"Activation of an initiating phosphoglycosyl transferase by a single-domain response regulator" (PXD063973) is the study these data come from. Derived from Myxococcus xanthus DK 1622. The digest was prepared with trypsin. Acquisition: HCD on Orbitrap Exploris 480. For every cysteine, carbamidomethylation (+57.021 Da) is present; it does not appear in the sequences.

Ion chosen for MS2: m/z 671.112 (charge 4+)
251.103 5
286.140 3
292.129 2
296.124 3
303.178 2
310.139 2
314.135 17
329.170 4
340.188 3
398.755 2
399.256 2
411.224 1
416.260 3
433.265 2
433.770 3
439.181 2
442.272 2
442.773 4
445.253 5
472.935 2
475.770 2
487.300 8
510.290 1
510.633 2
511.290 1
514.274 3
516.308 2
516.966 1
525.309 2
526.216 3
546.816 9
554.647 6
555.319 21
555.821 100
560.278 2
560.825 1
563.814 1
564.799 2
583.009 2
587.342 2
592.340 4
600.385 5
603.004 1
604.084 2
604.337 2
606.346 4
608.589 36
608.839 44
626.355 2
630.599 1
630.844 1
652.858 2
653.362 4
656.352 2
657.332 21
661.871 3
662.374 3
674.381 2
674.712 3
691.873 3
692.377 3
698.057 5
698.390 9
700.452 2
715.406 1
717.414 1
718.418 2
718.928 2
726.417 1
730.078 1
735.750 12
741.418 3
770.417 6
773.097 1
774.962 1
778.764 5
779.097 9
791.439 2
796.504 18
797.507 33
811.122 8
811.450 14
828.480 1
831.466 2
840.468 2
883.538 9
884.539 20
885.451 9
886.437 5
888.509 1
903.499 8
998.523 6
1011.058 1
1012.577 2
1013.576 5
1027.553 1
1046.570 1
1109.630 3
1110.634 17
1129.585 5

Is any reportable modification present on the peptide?
No reportable modification.

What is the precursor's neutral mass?
2680.419 Da, calculated as (m/z − 1.00728) × 4.

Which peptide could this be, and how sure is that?
* YSPELASKPQVVAANKLDLPDAQAR - 99%

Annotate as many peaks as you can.
y4	445.253
y5	560.278
y6	657.332
y6++	329.170
y7	770.417
y8	885.451
y9	998.523
y10++	563.814
y12++	656.352
y13++	691.873
y14++	741.418
y17++	903.499
y19++	1011.058
y19+++	674.381
y20++	1046.570
y20+++	698.057
y21+++	735.750
y22+++	778.764
y23+++	811.122
y23++++	608.589
b2	251.103
y23++++ M+1	608.839
y19+++ M+1	674.712
y13++ M+1	692.377
y20+++ M+1	698.390
y22+++ M+1	779.097
y23+++ M+1	811.450
Further peaks fit a co-eluting peptide: ETPESPVIALQR/2 at m/z 670.36, with y2 303.178, y3 416.260, y4 487.300, y5 600.385, y7 796.504, y8 883.538, y9 1012.577, y10 1109.630